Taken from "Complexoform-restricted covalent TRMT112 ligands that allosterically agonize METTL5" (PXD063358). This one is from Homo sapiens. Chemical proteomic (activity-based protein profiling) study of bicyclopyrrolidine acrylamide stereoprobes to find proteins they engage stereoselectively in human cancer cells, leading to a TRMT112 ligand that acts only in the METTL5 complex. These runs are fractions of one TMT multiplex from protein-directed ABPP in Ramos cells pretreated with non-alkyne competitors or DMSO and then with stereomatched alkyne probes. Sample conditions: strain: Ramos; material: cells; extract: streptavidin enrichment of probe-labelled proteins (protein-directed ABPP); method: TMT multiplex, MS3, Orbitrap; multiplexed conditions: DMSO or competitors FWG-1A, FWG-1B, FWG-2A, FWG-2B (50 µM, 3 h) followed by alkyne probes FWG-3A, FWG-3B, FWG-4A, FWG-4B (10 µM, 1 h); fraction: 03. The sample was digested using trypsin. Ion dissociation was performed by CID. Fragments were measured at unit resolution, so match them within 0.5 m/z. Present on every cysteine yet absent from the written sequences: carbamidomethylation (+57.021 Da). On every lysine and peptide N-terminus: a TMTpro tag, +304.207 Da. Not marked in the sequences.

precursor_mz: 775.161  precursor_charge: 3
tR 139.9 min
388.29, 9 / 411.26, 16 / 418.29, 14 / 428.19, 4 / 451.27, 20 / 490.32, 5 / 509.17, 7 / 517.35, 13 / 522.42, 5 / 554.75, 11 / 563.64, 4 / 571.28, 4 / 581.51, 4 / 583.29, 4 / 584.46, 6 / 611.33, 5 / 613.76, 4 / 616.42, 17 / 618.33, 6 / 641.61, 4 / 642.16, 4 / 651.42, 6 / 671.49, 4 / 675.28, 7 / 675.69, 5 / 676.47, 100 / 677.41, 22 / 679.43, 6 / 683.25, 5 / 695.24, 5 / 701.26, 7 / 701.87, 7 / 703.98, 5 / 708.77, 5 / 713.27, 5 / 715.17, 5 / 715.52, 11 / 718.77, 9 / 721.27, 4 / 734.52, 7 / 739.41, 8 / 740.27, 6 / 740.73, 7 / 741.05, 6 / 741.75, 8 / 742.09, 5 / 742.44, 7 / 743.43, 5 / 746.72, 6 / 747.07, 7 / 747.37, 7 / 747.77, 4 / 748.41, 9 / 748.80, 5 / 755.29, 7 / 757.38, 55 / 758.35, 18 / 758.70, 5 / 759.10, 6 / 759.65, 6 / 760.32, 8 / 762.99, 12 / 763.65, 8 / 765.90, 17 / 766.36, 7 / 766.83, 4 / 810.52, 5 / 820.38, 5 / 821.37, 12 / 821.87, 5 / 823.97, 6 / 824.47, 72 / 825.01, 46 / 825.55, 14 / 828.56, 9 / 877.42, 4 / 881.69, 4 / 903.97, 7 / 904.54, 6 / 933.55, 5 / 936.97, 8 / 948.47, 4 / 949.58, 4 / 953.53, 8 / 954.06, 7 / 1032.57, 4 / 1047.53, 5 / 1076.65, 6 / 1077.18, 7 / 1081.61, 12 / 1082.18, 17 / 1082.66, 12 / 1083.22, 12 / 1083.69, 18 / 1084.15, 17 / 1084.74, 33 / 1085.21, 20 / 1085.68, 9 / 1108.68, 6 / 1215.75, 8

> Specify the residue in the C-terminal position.
K, that is, lysine.

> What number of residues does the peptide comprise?
The peptide has 12 residues.

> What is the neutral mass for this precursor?
2322.461 Da, found by subtracting 1.00728 from the m/z and multiplying the difference by 3.

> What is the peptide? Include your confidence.
LVVVLCNLKPQK (99%)

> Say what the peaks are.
{"418.29": "b1", "451.27": "y1", "517.35": "b2", "616.42": "b3", "676.47": "y3", "677.41": "y3 M+1", "715.52": "b4", "748.41": "y7(2+)", "810.52": "b5-H2O", "824.47": "b9(2+)", "828.56": "b5", "1084.74": "b7-H2O", "1108.68": "y4", "1215.75": "b8"}